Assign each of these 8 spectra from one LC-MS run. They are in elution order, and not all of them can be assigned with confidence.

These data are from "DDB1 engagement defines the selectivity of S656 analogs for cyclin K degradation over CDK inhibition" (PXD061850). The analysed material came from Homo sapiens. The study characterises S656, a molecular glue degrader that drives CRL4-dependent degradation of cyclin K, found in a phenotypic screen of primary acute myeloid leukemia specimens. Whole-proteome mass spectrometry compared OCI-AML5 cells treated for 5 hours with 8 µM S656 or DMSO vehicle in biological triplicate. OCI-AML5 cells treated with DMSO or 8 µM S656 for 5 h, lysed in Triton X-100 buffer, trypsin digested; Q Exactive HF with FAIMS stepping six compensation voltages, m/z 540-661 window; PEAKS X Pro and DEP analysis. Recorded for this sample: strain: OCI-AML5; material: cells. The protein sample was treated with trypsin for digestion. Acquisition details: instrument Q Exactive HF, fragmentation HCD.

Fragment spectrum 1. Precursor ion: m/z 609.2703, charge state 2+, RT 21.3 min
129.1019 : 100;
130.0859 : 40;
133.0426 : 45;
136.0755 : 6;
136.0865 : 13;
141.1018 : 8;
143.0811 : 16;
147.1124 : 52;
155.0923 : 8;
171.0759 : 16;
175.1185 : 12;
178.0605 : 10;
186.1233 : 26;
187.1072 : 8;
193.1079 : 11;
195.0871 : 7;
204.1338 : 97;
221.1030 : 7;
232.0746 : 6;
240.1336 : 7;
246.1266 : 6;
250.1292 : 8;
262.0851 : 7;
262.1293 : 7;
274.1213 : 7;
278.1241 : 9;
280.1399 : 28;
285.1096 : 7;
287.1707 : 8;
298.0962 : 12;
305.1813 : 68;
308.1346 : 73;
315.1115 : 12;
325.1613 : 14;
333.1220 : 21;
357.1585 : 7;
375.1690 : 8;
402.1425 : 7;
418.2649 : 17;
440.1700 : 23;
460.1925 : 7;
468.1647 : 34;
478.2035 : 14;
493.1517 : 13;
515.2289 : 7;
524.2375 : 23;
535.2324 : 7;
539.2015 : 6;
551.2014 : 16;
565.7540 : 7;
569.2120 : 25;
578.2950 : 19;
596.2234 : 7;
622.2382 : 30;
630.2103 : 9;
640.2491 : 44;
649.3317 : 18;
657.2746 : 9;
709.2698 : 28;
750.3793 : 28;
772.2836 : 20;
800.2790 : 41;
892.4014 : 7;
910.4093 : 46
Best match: [+26.0157]-SGHC[+57.0215]TAC[+57.0215]LTGK - fairly high
Explained peaks:
y1+ 147.1124
y2+ 204.1338
y3+ 305.1813
y4+ 418.2649
y5+ 578.2950
y6+ 649.3317
y7+ 750.3793
y8+ 910.4093
y9++ 524.2375
b2+ 171.0759
b3+ 308.1346
b4+ 468.1647
b5+ 569.2120
b5++ 285.1096
b6+ 640.2491
b7+ 800.2790
y1-H2O+ 129.1019
y1-NH3+ 130.0859
y2-H2O+ 186.1233
y2-NH3+ 187.1072
y3-H2O+ 287.1707
y8-H2O+ 892.4014
y9-H2O++ 515.2289
b5-H2O+ 551.2014
b6-H2O+ 622.2382
a2+ 143.0811
a3+ 280.1399
a4+ 440.1700
a7+ 772.2836
int. GH 195.0871
int. AC[+57.0215] 232.0746
int. C[+57.0215]L-CO 246.1266
int. C[+57.0215]T 262.0851
int. C[+57.0215]L 274.1213
int. HC[+57.0215] 298.0962
int. C[+57.0215]TA-H2O 315.1115
int. C[+57.0215]TA 333.1220
int. C[+57.0215]LT-H2O 357.1585
int. C[+57.0215]LT 375.1690
int. C[+57.0215]TAC[+57.0215] 493.1517
immonium C(cam) 133.0426

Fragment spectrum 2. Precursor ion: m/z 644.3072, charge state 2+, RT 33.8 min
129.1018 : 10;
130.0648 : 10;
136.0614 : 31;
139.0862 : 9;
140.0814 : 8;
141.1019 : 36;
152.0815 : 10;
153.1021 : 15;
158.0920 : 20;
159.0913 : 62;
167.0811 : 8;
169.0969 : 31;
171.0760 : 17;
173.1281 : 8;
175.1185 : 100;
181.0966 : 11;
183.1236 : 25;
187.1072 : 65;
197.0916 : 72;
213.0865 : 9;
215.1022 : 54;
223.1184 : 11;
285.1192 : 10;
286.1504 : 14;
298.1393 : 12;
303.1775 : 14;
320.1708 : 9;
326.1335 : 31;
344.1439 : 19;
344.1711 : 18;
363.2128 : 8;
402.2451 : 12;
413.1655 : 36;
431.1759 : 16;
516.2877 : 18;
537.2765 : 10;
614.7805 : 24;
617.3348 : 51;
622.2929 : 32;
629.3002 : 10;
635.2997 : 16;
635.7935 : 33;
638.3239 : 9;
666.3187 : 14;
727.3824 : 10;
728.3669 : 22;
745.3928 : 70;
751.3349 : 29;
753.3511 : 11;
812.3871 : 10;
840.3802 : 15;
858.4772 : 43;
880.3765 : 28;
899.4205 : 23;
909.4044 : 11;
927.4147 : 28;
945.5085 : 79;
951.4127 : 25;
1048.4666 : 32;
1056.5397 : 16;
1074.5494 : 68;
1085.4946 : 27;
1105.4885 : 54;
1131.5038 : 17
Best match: [+26.0157]-RGPAEESSSWR - fairly high
Explained peaks:
y1+ 175.1185
y5+ 622.2929
y6+ 751.3349
y7+ 880.3765
y8+ 951.4127
y9+ 1048.4666
y10+ 1105.4885
b1+ 183.1236
b5+ 537.2765
b6+ 666.3187
b7+ 753.3511
b8+ 840.3802
b9+ 927.4147
y1-NH3+ 158.0920
y2-NH3+ 344.1711
b2-NH3+ 223.1184
b3-NH3+ 320.1708
b9-H2O+ 909.4044
a6+ 638.3239
a8+ 812.3871
a9+ 899.4205
parent-H2O++ 635.2997
parent-NH3++ 635.7935
int. PAE 298.1393
immonium W 159.0913

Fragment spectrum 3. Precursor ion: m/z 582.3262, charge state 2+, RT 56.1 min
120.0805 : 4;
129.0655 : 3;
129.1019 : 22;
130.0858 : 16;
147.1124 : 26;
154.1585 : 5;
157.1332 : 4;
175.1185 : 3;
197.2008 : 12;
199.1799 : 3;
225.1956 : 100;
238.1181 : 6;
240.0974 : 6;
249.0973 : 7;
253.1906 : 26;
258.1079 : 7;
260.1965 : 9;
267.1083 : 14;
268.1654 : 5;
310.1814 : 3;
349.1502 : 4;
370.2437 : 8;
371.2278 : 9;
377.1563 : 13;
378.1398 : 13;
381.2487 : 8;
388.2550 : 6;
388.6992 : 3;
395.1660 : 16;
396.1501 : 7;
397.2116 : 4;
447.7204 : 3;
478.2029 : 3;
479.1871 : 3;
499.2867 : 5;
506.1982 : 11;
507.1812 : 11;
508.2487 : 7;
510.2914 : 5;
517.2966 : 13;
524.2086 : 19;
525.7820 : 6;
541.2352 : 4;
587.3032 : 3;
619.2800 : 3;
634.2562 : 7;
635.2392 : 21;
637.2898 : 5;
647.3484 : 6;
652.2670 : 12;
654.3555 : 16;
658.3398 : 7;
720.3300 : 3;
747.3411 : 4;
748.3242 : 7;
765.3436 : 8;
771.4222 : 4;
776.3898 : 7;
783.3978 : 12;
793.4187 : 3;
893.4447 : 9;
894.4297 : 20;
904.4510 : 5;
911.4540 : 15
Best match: [+26.0157]-ILQEHEQIK - medium
Explained peaks:
y1+ 147.1124
y2+ 260.1965
y3+ 388.2550
y4+ 517.2966
y5+ 654.3555
y6+ 783.3978
y7+ 911.4540
b2+ 253.1906
b3+ 381.2487
b4+ 510.2914
b5+ 647.3484
b6+ 776.3898
b6++ 388.6992
b7+ 904.4510
y1-H2O+ 129.1019
y1-NH3+ 130.0858
y3-H2O+ 370.2437
y3-NH3+ 371.2278
y4-H2O+ 499.2867
y7-H2O+ 893.4447
y7-NH3+ 894.4297
y7-NH3++ 447.7204
a2+ 225.1956
int. QE-H2O 240.0974
int. EH-H2O 249.0973
int. QE 258.1079
int. EH 267.1083
int. QEH-H2O 377.1563
int. EHE-H2O 378.1398
int. QEH 395.1660
int. EHE 396.1501
int. LQEH 508.2487
int. QEHE 524.2086

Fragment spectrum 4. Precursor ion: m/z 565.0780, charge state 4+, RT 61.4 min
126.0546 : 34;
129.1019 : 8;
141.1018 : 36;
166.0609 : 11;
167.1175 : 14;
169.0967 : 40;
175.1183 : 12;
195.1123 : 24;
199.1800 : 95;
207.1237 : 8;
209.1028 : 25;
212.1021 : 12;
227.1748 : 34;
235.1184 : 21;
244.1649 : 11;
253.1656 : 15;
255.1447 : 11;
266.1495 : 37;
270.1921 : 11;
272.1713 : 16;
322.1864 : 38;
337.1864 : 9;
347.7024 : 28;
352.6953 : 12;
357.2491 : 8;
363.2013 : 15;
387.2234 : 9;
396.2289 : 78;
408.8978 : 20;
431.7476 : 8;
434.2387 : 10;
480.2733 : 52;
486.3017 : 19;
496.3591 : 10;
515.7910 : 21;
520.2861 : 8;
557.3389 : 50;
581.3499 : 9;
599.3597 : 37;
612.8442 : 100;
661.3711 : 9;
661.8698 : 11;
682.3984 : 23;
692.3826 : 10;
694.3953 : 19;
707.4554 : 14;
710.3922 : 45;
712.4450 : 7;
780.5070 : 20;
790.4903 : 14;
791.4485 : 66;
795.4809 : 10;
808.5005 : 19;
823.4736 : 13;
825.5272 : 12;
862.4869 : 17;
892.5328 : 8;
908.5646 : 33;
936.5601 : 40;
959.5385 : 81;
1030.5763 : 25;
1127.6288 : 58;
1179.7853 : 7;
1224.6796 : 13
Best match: IILRPNTQPPPAPAPHATLPR - high
Explained peaks:
y1+ 175.1183
y2+ 272.1713
y4+ 486.3017
y5+ 557.3389
y6+ 694.3953
y6++ 347.7024
y7+ 791.4485
y7++ 396.2289
y8+ 862.4869
y8++ 431.7476
y9+ 959.5385
y9++ 480.2733
y10+ 1030.5763
y10++ 515.7910
y11+ 1127.6288
y12+ 1224.6796
y12++ 612.8442
y12+++ 408.8978
y13++ 661.3711
b2+ 227.1748
b4+ 496.3591
b6+ 707.4554
b7+ 808.5005
b8+ 936.5601
y2-NH3+ 255.1447
y7-H2O++ 387.2234
b7-H2O+ 790.4903
a2+ 199.1800
a7+ 780.5070
a8+ 908.5646
int. PA-CO 141.1018
int. PP-CO 167.1175
int. PA 169.0967
int. PP 195.1123
int. PH-CO 207.1237
int. HA 209.1028
int. PN 212.1021
int. PH 235.1184
int. PPA 266.1495
int. LR 270.1921
int. PAPA 337.1864
int. PPPA 363.2013
int. PPAPA 434.2387
int. PHATL 520.2861
y13++ M+1 661.8698

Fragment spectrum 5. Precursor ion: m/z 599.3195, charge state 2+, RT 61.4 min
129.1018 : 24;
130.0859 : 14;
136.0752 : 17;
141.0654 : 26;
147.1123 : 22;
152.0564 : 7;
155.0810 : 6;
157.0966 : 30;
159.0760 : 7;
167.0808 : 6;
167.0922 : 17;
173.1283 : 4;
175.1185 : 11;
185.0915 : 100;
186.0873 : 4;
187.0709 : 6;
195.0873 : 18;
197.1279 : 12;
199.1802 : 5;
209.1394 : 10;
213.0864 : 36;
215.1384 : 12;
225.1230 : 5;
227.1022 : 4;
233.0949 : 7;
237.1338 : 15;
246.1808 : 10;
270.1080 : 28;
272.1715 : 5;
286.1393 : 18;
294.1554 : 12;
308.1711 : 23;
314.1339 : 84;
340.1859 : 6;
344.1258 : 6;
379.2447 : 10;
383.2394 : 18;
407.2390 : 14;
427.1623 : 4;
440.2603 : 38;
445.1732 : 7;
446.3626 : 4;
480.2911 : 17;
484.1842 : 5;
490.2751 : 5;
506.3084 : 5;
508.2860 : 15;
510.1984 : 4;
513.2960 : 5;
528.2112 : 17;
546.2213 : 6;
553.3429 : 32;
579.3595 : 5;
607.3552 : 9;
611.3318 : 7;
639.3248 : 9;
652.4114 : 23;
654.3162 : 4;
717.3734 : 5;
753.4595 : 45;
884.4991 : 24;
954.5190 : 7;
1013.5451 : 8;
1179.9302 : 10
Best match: [+26.0157]-TGEMTVLGHVK - fairly high
Explained peaks:
y1+ 147.1123
y2+ 246.1808
y3+ 383.2394
y4+ 440.2603
y5+ 553.3429
y6+ 652.4114
y7+ 753.4595
y8+ 884.4991
y9+ 1013.5451
b2+ 185.0915
b3+ 314.1339
b4+ 445.1732
b5+ 546.2213
y1-H2O+ 129.1018
y1-NH3+ 130.0859
b2-H2O+ 167.0808
b4-H2O+ 427.1623
b5-H2O+ 528.2112
a2+ 157.0966
a3+ 286.1393
int. GE-CO 159.0760
int. GH-CO 167.0922
int. GE 187.0709
int. GH 195.0873
int. HV-CO 209.1394
int. MT 233.0949
int. HV 237.1338
int. GHV 294.1554
int. LGH 308.1711
int. VLGH 407.2390

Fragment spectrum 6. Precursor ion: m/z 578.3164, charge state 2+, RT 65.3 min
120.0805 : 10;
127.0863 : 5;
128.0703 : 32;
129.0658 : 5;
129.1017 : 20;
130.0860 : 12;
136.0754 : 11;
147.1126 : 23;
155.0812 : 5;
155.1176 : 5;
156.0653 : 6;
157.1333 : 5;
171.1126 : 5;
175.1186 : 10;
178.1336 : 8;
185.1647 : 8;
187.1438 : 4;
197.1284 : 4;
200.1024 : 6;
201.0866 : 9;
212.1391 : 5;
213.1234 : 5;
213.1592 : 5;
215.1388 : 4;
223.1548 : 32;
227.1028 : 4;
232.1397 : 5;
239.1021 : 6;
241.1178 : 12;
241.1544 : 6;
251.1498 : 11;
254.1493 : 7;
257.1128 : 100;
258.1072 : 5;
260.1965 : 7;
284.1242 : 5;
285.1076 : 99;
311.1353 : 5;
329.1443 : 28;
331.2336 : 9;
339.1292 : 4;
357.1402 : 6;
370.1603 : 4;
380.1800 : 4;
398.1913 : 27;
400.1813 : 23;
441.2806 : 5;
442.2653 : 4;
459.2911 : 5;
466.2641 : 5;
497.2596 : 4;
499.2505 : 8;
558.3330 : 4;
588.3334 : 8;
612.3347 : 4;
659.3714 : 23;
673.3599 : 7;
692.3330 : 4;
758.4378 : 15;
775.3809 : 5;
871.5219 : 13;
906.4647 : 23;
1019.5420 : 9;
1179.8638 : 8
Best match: [+26.0157]-EELVAEQAIK - fairly high or [+26.0157]-EELVAEQALK - very low
Explained peaks (first sequence):
y1+ 147.1126
y2+ 260.1965
y3+ 331.2336
y4+ 459.2911
y5+ 588.3334
y6+ 659.3714
y7+ 758.4378
y8+ 871.5219
b1+ 156.0653
b2+ 285.1076
b3+ 398.1913
b4+ 497.2596
y1-H2O+ 129.1017
y1-NH3+ 130.0860
y4-H2O+ 441.2806
y4-NH3+ 442.2653
b3-H2O+ 380.1800
a1+ 128.0703
a2+ 257.1128
int. VA 171.1126
int. LV-CO 185.1647
int. QA 200.1024
int. AE 201.0866
int. LV 213.1592
int. EQ 258.1072
int. AEQ-H2O 311.1353
int. AEQ 329.1443
int. AEQA 400.1813

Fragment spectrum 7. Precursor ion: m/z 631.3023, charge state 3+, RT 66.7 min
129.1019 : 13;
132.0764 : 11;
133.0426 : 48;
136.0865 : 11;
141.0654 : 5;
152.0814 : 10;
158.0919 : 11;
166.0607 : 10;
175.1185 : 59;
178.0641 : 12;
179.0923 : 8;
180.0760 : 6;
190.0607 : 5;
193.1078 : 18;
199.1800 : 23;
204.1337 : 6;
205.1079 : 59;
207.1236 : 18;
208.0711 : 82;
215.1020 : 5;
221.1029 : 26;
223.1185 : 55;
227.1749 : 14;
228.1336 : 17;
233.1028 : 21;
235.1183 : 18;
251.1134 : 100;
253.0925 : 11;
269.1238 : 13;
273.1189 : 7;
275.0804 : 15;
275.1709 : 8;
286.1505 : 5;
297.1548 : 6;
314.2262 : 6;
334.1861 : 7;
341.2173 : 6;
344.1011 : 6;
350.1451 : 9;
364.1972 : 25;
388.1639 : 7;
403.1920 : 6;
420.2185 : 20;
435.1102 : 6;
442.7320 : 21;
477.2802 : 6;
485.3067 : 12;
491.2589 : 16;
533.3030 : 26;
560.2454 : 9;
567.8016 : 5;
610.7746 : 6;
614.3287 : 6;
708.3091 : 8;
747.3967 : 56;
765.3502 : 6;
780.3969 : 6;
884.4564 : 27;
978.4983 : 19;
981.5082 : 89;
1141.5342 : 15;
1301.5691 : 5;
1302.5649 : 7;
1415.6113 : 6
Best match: [+26.0157]-SHLLNC[+57.0215]C[+57.0215]PHDVLSGTR - fairly high
Explained peaks:
y1+ 175.1185
y4+ 420.2185
y5+ 533.3030
y7+ 747.3967
y8+ 884.4564
y8++ 442.7320
y9+ 981.5082
y9++ 491.2589
y10+ 1141.5342
y11+ 1301.5691
y12+ 1415.6113
y12++ 708.3091
b2+ 251.1134
b3+ 364.1972
b4+ 477.2802
y1-NH3+ 158.0919
y4-NH3+ 403.1920
b2-H2O+ 233.1028
a2+ 223.1185
int. LL-CO 199.1800
int. PH-CO 207.1236
int. DV 215.1020
int. LL 227.1749
int. LN 228.1336
int. PH 235.1183
int. HD 253.0925
int. NC[+57.0215] 275.0804
int. LLN 341.2173
int. PHD 350.1451
int. LNC[+57.0215] 388.1639
int. NC[+57.0215]C[+57.0215] 435.1102
immonium C(cam) 133.0426
y11+ M+1 1302.5649

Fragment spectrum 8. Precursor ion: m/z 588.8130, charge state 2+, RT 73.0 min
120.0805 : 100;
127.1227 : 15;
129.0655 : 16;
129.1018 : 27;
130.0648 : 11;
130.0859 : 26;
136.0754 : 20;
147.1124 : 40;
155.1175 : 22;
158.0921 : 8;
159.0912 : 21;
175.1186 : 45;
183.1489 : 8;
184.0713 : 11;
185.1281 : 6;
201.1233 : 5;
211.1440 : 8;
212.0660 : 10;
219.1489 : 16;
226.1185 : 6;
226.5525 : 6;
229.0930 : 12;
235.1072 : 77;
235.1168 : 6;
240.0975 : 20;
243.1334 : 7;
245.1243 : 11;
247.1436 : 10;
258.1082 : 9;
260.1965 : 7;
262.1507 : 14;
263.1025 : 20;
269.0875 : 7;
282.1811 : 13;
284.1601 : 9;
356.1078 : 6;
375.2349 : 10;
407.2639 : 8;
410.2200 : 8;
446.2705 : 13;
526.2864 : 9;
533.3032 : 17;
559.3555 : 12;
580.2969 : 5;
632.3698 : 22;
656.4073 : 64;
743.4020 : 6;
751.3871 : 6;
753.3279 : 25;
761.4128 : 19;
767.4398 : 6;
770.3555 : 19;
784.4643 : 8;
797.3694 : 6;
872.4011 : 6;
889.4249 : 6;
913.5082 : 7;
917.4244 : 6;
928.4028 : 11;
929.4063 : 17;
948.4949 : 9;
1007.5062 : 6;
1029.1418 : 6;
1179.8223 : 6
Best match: [+26.0157]-KELEEDFIK - medium
Explained peaks:
y1+ 147.1124
y2+ 260.1965
y3+ 407.2639
b1+ 155.1175
b2+ 284.1601
b4+ 526.2864
b6+ 770.3555
b7+ 917.4244
y1-H2O+ 129.1018
y1-NH3+ 130.0859
b6-NH3+ 753.3279
a1+ 127.1227
a7+ 889.4249
parent-NH3++ 580.2969
immonium F 120.0805